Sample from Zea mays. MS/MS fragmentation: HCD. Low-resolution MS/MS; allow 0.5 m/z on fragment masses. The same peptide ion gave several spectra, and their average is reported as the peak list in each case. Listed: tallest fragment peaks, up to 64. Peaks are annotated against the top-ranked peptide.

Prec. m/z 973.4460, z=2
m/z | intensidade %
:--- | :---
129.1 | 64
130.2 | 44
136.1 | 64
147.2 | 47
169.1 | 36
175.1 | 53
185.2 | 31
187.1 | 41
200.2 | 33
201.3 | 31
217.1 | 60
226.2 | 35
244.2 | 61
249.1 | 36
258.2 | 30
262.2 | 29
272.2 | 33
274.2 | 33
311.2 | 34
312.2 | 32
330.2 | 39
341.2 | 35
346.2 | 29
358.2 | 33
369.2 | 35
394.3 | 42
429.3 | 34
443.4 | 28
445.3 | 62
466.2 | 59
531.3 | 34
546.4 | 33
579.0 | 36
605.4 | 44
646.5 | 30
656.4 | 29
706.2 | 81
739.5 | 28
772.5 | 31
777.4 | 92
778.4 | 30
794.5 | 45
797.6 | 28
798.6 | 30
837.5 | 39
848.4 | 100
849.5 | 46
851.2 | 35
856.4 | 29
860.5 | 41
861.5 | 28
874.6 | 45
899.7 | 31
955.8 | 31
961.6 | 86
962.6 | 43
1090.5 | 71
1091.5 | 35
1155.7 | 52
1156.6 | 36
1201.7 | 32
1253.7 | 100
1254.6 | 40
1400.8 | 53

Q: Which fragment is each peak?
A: 136.1 -> immonium Y | 147.2 -> y1 | 217.1 -> b2 | 226.2 -> y2-H2O | 244.2 -> y2 | 330.2 -> b3 | 358.2 -> y3 | 445.3 -> y4 or b4 | 605.4 -> y5 | 706.2 -> y6 | 777.4 -> y7 | 778.4 -> y7 M+1 | 848.4 -> y8 | 849.5 -> y8 M+1 | 856.4 -> b7 | 961.6 -> y9 | 962.6 -> y9 M+1 | 1090.5 -> y10 | 1091.5 -> y10 M+1 | 1253.7 -> y11 | 1254.6 -> y11 M+1 | 1400.8 -> y12

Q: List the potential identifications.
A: TDLDTFYELAATC[+57.0215]SNPK
ID confidence: confident, 99%

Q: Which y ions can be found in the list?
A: y1, y2, y3, y5, y6, y7, y8, y9, y10, y11 and y12.

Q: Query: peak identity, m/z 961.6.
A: The ion at m/z 961.6 is y9, corresponding to the last 9 residues (LAATCSNPK), charge 1+.